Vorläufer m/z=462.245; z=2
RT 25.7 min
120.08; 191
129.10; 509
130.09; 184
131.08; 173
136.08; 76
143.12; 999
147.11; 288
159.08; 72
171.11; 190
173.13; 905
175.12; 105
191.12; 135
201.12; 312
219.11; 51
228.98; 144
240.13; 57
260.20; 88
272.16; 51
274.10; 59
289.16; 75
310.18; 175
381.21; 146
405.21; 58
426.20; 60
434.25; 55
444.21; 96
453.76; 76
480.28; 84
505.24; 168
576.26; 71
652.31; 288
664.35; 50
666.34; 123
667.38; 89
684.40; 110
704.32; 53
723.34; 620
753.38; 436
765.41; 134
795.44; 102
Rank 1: unassigned
Observed mass: 922.475 Da

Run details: Conditions of this sample: organism: Metallosphaera javensis and Candidatus Micrarchaeota ARM-1; material: whole cells; treatment: co-culture with symbiont ARM-1. Enzyme used for proteolysis: trypsin. Recorded with HCD fragmentation (instrument: Orbitrap Exploris 480).